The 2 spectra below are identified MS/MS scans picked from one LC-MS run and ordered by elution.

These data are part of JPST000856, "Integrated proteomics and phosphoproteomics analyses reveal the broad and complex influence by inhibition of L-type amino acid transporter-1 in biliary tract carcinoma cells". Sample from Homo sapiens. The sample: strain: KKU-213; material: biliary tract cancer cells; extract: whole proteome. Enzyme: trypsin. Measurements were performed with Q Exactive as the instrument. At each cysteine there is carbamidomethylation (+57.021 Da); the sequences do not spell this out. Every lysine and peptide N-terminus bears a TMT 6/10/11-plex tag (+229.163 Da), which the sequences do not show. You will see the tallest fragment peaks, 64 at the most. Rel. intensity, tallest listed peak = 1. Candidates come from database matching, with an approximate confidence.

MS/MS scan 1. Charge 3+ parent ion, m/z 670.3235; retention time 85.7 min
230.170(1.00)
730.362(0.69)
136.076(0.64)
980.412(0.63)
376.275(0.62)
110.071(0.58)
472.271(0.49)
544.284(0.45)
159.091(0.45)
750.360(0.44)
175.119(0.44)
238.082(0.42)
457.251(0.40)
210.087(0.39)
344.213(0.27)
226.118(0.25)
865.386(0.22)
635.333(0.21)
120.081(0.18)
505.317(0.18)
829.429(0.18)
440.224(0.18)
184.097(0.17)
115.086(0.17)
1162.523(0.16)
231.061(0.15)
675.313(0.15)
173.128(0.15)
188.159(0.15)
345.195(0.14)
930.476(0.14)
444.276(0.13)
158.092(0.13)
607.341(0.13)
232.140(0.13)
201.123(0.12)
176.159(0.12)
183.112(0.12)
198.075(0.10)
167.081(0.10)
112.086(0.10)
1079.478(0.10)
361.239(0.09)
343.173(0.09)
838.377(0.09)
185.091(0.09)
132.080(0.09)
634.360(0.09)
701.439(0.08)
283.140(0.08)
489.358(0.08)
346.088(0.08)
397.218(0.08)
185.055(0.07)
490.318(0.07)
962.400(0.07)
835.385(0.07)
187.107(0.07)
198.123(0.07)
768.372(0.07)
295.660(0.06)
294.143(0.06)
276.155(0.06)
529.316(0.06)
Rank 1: NQYDN(+0.98)DVTVWSPQGR - 99%
Formula: C84[13C]4H130N23[15N]O30
Share of listed intensity explained: 67%
Cleavages seen: 13 of 14
Precursor neutral mass: 2007.949 Da
Peak assignments: 175.119 = y1, 232.140 = y2, 457.251 = y4, 544.284 = y5, 730.362 = y6, 829.429 = y7, 930.476 = y8, 344.213 = b1, 472.271 = b2, 635.333 = b3, 750.360 = b4, 865.386 = b5, 980.412 = b6, 1079.478 = b7, 158.092 = y1-NH3, 343.173 = y3-NH3, 440.224 = y4-NH3, 962.400 = b6-H2O, 1162.523 = b8-H2O, 444.276 = a2, 607.341 = a3, 167.081 = SP-H2O internal, 173.128 = VT-CO internal, 183.112 = VT-H2O internal, 185.091 = SP internal, 198.123 = PQ-CO internal, 201.123 = VT internal, 226.118 = PQ internal, 231.061 = DN(+0.98) internal, 283.140 = PQG internal, 346.088 = DN(+0.98)D internal, 112.086 = imm(R-NH3), 136.076 = imm(Y), 159.091 = imm(W), 230.170 = intact tag

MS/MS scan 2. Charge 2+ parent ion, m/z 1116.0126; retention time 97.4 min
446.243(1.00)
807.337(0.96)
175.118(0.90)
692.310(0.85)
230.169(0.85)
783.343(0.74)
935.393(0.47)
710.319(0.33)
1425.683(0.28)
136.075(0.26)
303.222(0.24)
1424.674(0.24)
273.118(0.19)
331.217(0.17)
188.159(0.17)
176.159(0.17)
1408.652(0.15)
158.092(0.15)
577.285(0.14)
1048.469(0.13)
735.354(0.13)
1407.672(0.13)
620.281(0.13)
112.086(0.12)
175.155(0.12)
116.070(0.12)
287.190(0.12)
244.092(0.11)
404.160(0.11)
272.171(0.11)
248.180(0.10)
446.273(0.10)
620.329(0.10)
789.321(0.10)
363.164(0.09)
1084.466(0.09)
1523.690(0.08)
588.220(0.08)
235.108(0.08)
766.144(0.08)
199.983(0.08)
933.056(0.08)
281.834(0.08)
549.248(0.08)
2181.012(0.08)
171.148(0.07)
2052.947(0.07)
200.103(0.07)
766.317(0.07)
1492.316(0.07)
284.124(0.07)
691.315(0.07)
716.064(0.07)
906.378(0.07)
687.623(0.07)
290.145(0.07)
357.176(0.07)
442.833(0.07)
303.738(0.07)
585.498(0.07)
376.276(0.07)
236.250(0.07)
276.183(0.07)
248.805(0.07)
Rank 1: TDMDN(+0.98)QIVVSDYAQMDR - 99%
Formula: C89[13C]4H148N23[15N]O35S2
Share of listed intensity explained: 72%
Cleavages seen: 13 of 16
Precursor neutral mass: 2230.011 Da
Peak assignments: 175.118 = y1, 290.145 = y2, 549.248 = y4, 620.281 = y5, 783.343 = y6, 1084.466 = y9, 1424.674 = y12, 331.217 = b1, 446.243 = b2, 577.285 = b3, 692.310 = b4, 807.337 = b5, 935.393 = b6, 1048.469 = b7, 158.092 = y1-NH3, 273.118 = y2-NH3, 404.160 = y3-NH3, 766.317 = y6-NH3, 789.321 = b5-H2O, 303.222 = a1, 200.103 = AQ internal, 235.108 = YA internal, 244.092 = N(+0.98)Q internal, 357.176 = N(+0.98)QI internal, 363.164 = YAQ internal, 112.086 = imm(R-NH3), 136.075 = imm(Y), 230.169 = intact tag, 1425.683 = y12+i